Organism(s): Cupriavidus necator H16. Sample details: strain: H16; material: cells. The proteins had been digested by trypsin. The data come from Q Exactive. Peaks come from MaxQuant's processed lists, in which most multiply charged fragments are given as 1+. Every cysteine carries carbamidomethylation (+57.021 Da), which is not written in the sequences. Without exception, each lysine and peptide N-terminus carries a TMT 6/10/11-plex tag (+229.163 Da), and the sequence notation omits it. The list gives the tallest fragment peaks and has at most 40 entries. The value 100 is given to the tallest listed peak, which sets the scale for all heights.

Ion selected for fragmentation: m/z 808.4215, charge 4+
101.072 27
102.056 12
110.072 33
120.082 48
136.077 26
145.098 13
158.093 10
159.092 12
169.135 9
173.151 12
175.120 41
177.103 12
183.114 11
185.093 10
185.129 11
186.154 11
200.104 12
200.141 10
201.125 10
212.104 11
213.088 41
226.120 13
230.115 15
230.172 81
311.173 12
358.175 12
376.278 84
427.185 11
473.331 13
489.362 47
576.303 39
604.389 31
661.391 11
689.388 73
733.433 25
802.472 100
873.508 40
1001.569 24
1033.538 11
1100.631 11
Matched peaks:
- y1, 376.278
- y2, 489.362
- y3, 604.389
- y4, 733.433
- y7, 1033.538
- b4, 576.303
- b5, 689.388
- b6, 802.472
- b7, 873.508
- b8, 1001.569
- b9, 1100.631
- a5, 661.391
- internal SI-H2O, 183.114
- internal PD-CO, 185.093
- internal LA, 185.129
- internal AQ, 200.104
- internal SI, 201.125
- internal TQ-H2O, 212.104
- internal PD, 213.088
- internal TQ, 230.115
- internal TQQ, 358.175
- internal PDVD, 427.185
- Imm-Q, 101.072
- Imm-E, 102.056
- intact tag, 230.172
Putative peptide: MAGSILAQVTQQVGDSAPDVDNAEDLK, 90%
Theoretical neutral mass: 3229.6542 Da; Precursor error: +0.8 ppm; Cleavages seen: 11 of 26; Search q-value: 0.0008; Order not fixed by the main ion series: M1-S4, T10-V20, D21-A23